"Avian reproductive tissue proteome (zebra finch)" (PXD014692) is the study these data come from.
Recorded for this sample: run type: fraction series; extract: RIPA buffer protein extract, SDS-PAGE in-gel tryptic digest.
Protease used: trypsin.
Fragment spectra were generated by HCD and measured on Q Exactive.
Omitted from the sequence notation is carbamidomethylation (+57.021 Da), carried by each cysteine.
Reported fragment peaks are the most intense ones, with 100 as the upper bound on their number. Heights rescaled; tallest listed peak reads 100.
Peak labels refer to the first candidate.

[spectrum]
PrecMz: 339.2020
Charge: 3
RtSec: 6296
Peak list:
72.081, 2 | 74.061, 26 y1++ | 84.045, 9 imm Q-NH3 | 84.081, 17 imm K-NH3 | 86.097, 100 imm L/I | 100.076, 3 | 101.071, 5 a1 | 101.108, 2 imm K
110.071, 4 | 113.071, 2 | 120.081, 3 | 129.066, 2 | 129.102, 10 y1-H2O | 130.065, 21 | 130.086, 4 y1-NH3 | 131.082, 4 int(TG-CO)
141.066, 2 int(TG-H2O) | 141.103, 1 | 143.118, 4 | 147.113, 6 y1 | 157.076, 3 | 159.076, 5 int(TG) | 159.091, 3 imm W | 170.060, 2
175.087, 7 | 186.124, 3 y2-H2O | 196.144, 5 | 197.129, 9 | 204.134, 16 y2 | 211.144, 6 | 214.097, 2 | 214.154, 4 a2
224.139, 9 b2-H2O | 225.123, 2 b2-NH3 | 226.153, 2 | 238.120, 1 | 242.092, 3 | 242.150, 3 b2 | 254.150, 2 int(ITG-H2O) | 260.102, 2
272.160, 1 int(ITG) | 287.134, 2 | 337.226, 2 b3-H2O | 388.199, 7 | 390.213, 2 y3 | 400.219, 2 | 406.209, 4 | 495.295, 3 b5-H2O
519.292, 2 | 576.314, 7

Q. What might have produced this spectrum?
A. QLITGLWGK, 90%

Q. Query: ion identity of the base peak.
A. The signal at m/z 86.097 is annotated imm L/I: the immonium ion of leucine or isoleucine.

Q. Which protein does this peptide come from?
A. Hemoglobin subunit beta (LOC100222646, A0A674HT86), residues 169 to 177; it is shared, with other genes numbering 2.

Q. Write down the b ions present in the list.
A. b2.